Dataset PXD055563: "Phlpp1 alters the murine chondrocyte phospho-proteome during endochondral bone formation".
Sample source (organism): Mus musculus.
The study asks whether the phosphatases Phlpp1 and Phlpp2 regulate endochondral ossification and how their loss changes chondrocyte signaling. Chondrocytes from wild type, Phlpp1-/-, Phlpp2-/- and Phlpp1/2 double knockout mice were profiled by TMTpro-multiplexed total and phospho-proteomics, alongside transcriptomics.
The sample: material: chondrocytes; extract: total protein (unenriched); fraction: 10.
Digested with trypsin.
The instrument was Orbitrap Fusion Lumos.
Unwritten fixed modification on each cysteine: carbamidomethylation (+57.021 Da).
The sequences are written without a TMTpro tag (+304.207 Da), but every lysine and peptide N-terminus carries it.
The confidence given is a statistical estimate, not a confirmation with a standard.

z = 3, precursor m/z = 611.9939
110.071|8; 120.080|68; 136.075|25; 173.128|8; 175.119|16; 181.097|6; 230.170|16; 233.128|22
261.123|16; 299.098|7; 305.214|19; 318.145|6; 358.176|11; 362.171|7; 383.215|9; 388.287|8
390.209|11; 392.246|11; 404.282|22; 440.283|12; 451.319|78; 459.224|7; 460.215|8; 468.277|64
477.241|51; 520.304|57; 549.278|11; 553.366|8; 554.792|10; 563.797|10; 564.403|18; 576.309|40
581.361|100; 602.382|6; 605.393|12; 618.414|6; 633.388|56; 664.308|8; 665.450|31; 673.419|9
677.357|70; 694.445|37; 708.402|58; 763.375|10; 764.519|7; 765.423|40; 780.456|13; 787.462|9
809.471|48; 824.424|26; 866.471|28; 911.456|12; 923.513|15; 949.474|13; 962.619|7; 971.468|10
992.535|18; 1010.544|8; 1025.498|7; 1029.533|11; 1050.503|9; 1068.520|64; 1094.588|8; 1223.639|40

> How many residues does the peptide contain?
It has 14 residues.

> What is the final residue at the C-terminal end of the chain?
R, arginine.

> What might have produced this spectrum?
YLIDNSFTVSSGAR [0.99]

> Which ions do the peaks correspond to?
175.119 (y1+), 390.209 (y4+), 477.241 (y5+), 576.309 (y6+), 677.357 (y7+), 824.424 (y8+), 911.456 (y9+), 1025.498 (y10+), 468.277 (b1+), 581.361 (b2+), 694.445 (b3+), 809.471 (b4+), 923.513 (b5+), 1010.544 (b6+), 460.215 (y5-NH3+), 992.535 (b6-H2O+), 440.283 (a1+), 553.366 (a2+), 120.080 (imm(F)), 136.075 (imm(Y)), 305.214 (tag ion)

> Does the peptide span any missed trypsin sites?
It has none.

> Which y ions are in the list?
y1, y4, y5, y6, y7, y8, y9 and y10.

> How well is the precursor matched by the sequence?
The computed m/z is 611.9937; the error is therefore +0.3 ppm.